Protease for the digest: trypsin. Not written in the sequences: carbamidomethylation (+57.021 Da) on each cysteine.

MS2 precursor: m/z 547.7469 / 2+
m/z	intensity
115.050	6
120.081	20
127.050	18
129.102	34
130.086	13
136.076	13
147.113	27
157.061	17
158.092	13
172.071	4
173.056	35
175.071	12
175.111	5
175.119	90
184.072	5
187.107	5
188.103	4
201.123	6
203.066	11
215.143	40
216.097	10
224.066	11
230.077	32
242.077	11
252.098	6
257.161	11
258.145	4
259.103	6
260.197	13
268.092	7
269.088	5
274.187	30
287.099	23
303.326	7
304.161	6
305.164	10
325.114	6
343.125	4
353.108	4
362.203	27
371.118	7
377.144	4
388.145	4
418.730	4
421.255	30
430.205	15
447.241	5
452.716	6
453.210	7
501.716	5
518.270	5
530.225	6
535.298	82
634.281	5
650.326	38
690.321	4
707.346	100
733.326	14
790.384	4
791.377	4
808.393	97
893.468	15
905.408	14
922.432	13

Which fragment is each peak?
175.119 [y1 +R]; 274.187 [y2 +V]; 421.255 [y3 +F]; 535.298 [y4 +N]; 650.326 [y5 +D]; 707.346 [y6 +G]; 808.393 [y7 +T]; 922.432 [y8 +N]; 173.056 [b2 +GN[+0.9840]]; 287.099 [b3 +N]; 388.145 [b4 +T]; 158.092 [y1-17]; 257.161 [y2-17]; 518.270 [y4-17]; 690.321 [y6-17]; 790.384 [y7-18]; 905.408 [y8-17]; 452.716 [y8-18^2+]; 453.210 [y8-17^2+]; 269.088 [b3-18]; 371.118 [b4-17]; 259.103 [a3]; 188.103 [NT-28 internal]; 216.097 [NT internal]; 230.077 [N[+0.9840]N internal]; 377.144 [DNF internal]; 120.081 [imm(F)]

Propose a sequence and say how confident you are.
GN[+0.9840]NTGDNFVR, 95%

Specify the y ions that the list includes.
y1, y2, y3, y4, y5, y6, y7 and y8.

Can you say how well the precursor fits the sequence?
Error +0.4 ppm vs. calculated m/z 547.7467.